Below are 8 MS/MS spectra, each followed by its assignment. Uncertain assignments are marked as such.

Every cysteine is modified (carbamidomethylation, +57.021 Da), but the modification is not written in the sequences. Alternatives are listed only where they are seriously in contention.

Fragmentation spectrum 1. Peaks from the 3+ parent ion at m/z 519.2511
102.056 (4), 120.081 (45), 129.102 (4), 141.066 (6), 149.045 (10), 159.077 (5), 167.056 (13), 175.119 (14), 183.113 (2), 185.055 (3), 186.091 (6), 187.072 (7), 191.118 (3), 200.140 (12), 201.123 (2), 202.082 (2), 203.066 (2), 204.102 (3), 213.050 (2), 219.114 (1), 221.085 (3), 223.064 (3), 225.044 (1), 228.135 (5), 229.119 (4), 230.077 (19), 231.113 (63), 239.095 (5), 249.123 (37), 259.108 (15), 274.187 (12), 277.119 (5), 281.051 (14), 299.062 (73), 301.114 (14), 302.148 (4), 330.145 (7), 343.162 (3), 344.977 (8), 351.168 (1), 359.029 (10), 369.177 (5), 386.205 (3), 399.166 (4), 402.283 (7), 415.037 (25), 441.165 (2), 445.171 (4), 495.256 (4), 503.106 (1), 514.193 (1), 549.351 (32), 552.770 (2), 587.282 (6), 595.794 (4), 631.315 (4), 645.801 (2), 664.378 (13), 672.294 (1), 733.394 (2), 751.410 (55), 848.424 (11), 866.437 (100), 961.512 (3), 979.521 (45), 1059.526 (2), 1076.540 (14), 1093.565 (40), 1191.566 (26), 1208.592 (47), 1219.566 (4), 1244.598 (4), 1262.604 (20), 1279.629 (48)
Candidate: EFADNLDSDFKVR
Certainty: near certain
Other possibilities: nothing close
Ions assigned: 866.437 y7, 751.410 y6, 1279.629 y11, 1208.592 y10, 979.521 y8, 120.081 F immonium, 1093.565 y9, 249.123 a2, 549.351 y4, 1191.566 y10-17, 1262.604 y11-17, 230.077 DN internal, 259.108 b2-18, 1076.540 y9-17, 301.114 ADN internal, 175.119 y1, 664.378 y5, 274.187 y2, 200.140 NL-28 internal, 848.424 y7-18, 402.283 y3, 187.072 AD internal, 330.145 b3-18, 277.119 b2, 228.135 NL internal, 159.077 AD-28 internal, 595.794 y10-18^2, 229.119 LD internal, 445.171 b4-18, 631.315 y11-18^2, 102.056 a1, 185.055 DS-18 internal, 191.118 FA-28 internal, 343.162 DNL internal, 961.512 y8-18, 201.123 LD-28 internal, 202.082 DN-28 internal, 203.066 DS internal, 733.394 y6-18, 672.294 b6-18, 219.114 FA internal

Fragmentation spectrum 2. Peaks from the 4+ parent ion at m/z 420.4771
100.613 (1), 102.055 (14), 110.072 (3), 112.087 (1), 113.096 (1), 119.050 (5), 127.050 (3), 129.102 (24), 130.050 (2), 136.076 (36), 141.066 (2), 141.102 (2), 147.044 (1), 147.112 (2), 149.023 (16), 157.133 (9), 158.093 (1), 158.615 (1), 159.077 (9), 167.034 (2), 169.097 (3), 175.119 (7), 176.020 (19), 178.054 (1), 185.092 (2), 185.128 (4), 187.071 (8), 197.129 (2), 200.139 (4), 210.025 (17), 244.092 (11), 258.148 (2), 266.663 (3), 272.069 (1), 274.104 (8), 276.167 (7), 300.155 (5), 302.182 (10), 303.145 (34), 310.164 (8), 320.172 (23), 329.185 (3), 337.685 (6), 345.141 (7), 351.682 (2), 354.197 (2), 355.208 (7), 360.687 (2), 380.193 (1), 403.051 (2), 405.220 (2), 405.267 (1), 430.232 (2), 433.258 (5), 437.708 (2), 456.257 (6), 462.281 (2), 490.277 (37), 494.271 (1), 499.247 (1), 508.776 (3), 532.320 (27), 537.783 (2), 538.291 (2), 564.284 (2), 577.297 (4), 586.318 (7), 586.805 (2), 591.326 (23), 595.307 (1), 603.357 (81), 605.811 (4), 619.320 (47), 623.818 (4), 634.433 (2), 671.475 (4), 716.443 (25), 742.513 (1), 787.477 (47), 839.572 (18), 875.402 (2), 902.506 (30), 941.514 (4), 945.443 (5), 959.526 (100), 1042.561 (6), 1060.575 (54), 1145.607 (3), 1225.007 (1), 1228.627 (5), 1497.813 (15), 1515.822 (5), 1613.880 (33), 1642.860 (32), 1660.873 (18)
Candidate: YRLGETGDAIAKQTR
Certainty: near certain
Other possibilities: nothing close
Ions assigned: 959.526 y9, 603.357 y5, 1060.575 y10, 787.477 y7, 619.320 b5, 490.277 b4, 136.076 Y immonium, 303.145 b2-17, 902.506 y8, 532.320 y4, 716.443 y6, 591.326 a5, 320.172 b2, 1497.813 y14-18, 102.055 E immonium, 244.092 GDA internal, 302.182 y5^2, 157.133 AI-28 internal, 159.077 TG internal, 310.164 b5^2, 274.104 TGD internal, 187.071 GE internal, 345.141 GETG internal, 175.119 y1, 276.167 y2, 1042.561 y10-18, 456.257 RLGE internal, 1228.627 y12-18, 300.155 LGE internal, 945.443 b9-18, 1515.822 y14, 433.258 b3, 941.514 y9-18, 200.139 AK internal, 623.818 y12^2, 185.128 AI internal, 266.663 y4^2, 462.281 a4, 437.708 b8-18^2, 141.066 TG-18 internal, 258.148 y4-17^2, 354.197 y10^3, 351.682 b6-18^2, 360.687 b6^2, 380.193 b7-18^2, 158.093 y1-17, 595.307 y11^2, 112.087 R-17 immonium

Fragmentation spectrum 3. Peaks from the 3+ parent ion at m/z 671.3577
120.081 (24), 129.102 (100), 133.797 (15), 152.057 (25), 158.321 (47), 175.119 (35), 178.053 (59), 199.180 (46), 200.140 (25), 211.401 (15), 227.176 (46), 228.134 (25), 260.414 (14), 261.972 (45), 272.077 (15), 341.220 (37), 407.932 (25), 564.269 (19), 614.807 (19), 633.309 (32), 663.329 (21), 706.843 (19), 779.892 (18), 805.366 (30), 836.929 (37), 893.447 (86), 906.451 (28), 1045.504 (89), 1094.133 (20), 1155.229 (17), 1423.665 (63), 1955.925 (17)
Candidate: LLNLEQAGKPVADAASMQR
Certainty: very likely
Other possibilities: nothing close
Ions assigned: 1045.504 y10, 893.447 y17^2, 227.176 b2, 199.180 a2, 341.220 b3, 175.119 y1, 663.329 y6, 706.843 y14-17^2, 779.892 y15^2

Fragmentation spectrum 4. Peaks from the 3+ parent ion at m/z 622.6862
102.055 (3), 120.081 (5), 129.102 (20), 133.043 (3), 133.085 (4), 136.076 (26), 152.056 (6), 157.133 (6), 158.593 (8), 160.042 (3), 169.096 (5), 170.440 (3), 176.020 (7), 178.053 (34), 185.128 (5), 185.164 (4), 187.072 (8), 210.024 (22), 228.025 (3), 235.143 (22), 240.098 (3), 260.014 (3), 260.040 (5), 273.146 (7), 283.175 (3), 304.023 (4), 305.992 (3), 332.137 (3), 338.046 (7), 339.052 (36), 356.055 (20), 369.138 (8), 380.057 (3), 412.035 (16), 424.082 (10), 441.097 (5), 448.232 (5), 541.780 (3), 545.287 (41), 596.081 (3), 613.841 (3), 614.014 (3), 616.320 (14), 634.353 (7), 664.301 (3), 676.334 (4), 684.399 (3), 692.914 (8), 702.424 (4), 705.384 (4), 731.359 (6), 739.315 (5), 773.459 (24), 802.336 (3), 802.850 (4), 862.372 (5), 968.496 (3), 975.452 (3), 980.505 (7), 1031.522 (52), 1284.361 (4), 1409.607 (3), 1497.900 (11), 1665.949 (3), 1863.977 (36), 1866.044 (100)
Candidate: (-17.03)-QAGELQEKLIAVNRVSK
Certainty: very likely
Other possibilities: nothing close
Ions assigned: 1866.044 precursor, 773.459 y7, 129.102 y1-18, 1497.900 y13, 692.914 y12^2, 369.138 b4, 980.505 b9, 739.315 b7, 702.424 y6, 684.399 y12-17^2, 1665.949 y15-18, 102.055 E immonium, 240.098 b3

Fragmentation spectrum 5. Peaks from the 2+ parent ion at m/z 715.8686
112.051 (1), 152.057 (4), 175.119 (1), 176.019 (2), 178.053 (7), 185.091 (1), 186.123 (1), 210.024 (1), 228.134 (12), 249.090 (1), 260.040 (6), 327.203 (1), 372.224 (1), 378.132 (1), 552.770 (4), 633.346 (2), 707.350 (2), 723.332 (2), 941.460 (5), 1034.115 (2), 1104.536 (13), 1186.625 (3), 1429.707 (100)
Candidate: LNVPANVSTEQMK
Certainty: very likely
Other possibilities: nothing close
Ions assigned: 1104.536 y10, 228.134 b2, 552.770 y10^2, 723.332 y6, 707.350 precursor-17^2, 327.203 b3

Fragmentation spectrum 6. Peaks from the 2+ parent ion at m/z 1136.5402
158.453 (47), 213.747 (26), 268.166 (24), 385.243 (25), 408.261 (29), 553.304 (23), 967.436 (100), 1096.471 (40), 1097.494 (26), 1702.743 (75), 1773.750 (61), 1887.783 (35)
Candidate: ATIVNAGSSDFLEGEQVEYSR
Certainty: toss-up
Other possibilities: nothing close
Ions assigned: 967.436 y8, 1702.743 y15, 1096.471 y9, 385.243 b4, 268.166 b3-18, 553.304 b6-17

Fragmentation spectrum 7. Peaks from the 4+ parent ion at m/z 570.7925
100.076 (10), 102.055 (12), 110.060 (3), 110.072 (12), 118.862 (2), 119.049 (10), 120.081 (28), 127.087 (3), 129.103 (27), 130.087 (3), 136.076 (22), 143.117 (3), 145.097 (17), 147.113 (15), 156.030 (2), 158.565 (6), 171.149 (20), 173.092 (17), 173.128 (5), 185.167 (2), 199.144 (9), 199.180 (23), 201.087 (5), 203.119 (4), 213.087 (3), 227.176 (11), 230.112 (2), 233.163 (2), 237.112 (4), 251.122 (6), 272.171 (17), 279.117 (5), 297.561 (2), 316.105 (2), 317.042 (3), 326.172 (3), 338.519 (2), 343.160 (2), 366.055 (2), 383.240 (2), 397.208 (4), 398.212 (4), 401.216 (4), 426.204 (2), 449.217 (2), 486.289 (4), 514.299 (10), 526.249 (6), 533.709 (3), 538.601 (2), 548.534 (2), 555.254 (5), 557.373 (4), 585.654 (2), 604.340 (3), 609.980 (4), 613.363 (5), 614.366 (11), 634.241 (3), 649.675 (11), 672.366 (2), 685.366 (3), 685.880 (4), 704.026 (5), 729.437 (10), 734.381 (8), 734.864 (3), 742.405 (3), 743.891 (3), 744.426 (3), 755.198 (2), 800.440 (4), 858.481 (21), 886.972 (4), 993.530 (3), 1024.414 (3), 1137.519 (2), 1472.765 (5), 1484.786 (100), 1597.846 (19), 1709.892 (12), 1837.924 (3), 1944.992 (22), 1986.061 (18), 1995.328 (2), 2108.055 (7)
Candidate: ATYTQTHMDFIIEAFKHVK
Certainty: very likely
Other possibilities: nothing close
Ions assigned: 120.081 F immonium, 129.103 y1-18, 136.076 Y immonium, 1944.992 y16, 858.481 y7, 173.092 b2, 145.097 a2, 147.113 y1, 110.072 H immonium, 102.055 E immonium, 729.437 y6, 2108.055 y17, 486.289 y8^2, 130.087 y1-17, 383.240 y3

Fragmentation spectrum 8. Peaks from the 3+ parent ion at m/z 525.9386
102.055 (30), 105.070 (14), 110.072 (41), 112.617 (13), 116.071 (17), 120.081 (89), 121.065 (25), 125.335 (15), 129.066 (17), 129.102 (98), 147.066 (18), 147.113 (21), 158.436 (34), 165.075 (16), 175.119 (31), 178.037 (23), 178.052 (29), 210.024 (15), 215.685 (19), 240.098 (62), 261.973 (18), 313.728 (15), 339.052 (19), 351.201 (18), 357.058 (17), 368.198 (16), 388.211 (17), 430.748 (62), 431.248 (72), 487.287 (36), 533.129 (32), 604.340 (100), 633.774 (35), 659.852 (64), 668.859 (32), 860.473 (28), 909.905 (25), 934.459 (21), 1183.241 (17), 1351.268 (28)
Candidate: (-17.03)-QQESFIHHIQIGR
Certainty: very likely
Other possibilities: nothing close
Ions assigned: 604.340 y10^2, 120.081 F immonium, 659.852 y11-18^2, 240.098 b2, 430.748 y7^2, 110.072 H immonium, 487.287 y8^2, 668.859 y11^2, 175.119 y1, 102.055 E immonium, 860.473 y7, 388.211 IHH internal

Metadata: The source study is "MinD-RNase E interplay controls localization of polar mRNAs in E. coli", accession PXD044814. In terms of species, the sample is from Escherichia coli. Proteolytic enzyme: trypsin. The measurements were made on Q Exactive Plus. Peaks come from MaxQuant's processed lists, in which most multiply charged fragments are given as 1+.